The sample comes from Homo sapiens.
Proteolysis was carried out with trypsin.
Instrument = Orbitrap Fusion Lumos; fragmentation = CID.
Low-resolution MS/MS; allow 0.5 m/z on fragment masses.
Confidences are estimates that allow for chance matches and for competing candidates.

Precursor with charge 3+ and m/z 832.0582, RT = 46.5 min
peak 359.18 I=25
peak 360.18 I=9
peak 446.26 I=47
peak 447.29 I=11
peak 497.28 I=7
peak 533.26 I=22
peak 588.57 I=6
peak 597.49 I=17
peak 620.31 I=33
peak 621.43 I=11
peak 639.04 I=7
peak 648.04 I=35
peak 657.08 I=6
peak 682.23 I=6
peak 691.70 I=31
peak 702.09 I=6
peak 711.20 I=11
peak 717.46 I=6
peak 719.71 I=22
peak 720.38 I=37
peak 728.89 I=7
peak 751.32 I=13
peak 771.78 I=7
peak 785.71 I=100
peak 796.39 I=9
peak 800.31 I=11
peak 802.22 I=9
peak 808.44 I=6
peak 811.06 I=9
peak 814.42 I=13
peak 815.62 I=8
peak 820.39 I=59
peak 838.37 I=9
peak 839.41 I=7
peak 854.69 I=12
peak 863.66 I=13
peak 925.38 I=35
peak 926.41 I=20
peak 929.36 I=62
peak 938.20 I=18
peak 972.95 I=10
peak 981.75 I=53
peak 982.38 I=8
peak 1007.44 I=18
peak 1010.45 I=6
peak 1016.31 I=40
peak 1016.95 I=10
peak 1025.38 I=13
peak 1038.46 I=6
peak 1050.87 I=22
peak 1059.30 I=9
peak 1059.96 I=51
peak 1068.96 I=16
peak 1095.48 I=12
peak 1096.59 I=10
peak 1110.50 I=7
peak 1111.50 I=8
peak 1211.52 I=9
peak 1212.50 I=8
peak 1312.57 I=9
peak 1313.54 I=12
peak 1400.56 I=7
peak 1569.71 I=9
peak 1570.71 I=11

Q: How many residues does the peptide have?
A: The peptide is 22 residues long.

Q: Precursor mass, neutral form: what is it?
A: In daltons, 2493.153, from (m/z − 1.00728) × 3.

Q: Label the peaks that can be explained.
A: 359.18 -> y_3 +PSR; 446.26 -> y_4 +S; 533.26 -> y_5 +S; 620.31 -> y_6 +S; 751.32 -> y_7 +M; 838.37 -> y_8 +S; 925.38 -> y_9 +S; 1038.46 -> y_10 +I; 1095.48 -> y_11 +G; 982.38 -> y_19^2; 1110.50 -> b_8; 1211.52 -> b_9 +T; 1312.57 -> b_10 +T; 728.89 -> b_12^2 +SG; 1569.71 -> b_13 +I; 785.71 -> b_13^2; 938.20 -> b_16^2 +SSM; 1068.96 -> b_19^2 +SSS; 863.66 -> b_15-H2O^2; 820.39 -> y_8-H2O or b_14-H2O^2; 1025.38 -> y_20^2 or b_18^2; 447.29 -> y_4 M+1; 621.43 -> y_6 M+1; 926.41 -> y_9 M+1; 1096.59 -> y_11 M+1; 1212.50 -> b_9 M+1; 1570.71 -> b_13 M+1

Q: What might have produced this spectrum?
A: (+229.16)-SQSFNTDTTTSGISSMSSSPSR
Probability correct: 0.99

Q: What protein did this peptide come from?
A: Rapamycin-insensitive companion of mTOR (RICTOR, Q6R327), residues 1217 to 1238.